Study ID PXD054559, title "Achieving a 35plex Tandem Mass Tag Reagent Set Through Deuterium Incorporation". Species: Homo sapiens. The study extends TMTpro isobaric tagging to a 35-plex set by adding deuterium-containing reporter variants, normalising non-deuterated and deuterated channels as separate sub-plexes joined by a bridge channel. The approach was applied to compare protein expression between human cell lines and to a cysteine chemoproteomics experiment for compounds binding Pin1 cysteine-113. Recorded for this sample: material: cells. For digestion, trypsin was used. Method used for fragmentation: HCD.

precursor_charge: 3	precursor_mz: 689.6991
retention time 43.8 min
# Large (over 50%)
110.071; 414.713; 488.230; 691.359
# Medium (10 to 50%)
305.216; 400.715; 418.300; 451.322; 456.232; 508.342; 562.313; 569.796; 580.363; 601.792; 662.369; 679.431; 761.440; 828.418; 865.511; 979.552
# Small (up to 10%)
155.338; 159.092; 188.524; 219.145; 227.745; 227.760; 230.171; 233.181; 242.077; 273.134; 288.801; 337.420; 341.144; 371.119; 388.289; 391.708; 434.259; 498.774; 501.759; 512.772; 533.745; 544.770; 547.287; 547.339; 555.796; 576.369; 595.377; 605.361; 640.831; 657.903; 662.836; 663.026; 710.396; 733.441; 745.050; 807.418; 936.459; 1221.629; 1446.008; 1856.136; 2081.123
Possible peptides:
  (+304.21)-EQEHM(+15.99)INWVEK(+304.21) | 0.99
PTMs: a TMTpro tag on the N-terminus, oxidation on M5 and a TMTpro tag on K11
Mass error: +0.1 ppm
Bonds covered: 10 of 10
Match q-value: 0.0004
Source protein: ATP synthase peripheral stalk subunit b, mitochondrial (ATP5PB, P24539)
Location: 211-221
Protein's organism: Homo sapiens
Precursor neutral mass: 2066.075 Da
Stretches of unproven order: none
Labelled peaks: 451.322 [y_1 +K(+304.21)], 580.363 [y_2 +E], 679.431 [y_3 +V], 865.511 [y_4 +W], 979.552 [y_5 +N], 434.259 [b_1 +(+304.21)-E], 562.313 [b_2 +Q], 691.359 [b_3 +E], 828.418 [b_4 +H], 414.713 [b_4++], 488.230 [b_5++ +M(+15.99)], 544.770 [b_6++ +I], 601.792 [b_7++ +N], 110.071 [immonium H], 159.092 [immonium W], 305.216 [intact tag]